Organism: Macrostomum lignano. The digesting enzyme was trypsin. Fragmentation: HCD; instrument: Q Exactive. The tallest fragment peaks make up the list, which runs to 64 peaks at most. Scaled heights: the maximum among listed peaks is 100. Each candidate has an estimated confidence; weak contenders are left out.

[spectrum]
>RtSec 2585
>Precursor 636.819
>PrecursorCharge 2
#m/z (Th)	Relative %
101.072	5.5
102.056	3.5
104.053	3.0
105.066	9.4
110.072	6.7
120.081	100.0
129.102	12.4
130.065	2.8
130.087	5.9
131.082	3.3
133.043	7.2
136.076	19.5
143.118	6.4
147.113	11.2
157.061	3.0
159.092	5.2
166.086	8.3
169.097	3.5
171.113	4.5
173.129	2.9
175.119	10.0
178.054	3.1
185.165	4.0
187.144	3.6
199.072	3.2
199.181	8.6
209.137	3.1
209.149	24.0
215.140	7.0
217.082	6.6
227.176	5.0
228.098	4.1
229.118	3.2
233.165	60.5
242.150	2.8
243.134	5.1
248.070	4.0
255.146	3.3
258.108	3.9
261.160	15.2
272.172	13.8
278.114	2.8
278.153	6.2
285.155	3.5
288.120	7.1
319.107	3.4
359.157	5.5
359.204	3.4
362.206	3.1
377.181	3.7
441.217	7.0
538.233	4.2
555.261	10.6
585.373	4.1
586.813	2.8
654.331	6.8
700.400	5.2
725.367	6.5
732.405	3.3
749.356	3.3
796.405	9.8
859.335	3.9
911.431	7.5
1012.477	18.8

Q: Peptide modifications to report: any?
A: Modifications to report: none.

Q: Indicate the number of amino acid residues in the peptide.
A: It contains 11 residues.

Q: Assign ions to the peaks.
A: [(104.053, "imm(M)"), (120.081, "imm(F)"), (129.102, "y1-H2O"), (130.087, "y1-NH3"), (136.076, "imm(Y)"), (143.118, "internal-AV-CO"), (147.113, "y1"), (171.113, "internal-AV"), (187.144, "internal-LT-CO"), (199.072, "internal-TD-H2O"), (215.140, "internal-LT"), (217.082, "internal-TD"), (233.165, "a2"), (242.150, "internal-AAV"), (258.108, "internal-DAA"), (261.160, "b2"), (278.114, "internal-NY"), (278.153, "y2"), (285.155, "internal-AVN"), (288.120, "internal-TDA"), (359.157, "internal-TDAA"), (362.206, "b3"), (377.181, "internal-VNY"), (441.217, "y3"), (538.233, "y4-NH3"), (555.261, "y4"), (654.331, "y5"), (725.367, "y6"), (796.405, "y7"), (911.431, "y8"), (1012.477, "y9")]

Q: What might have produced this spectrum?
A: FLTDAAVNYMK [very strong]

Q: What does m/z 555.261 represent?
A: m/z 555.261 is due to y4, that is, the last 4 residues (NYMK), charge 1+.

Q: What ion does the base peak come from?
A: Peak m/z 120.081 -> imm(F): the immonium ion of phenylalanine.

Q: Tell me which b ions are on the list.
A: b2 and b3.

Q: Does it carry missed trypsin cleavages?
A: None present.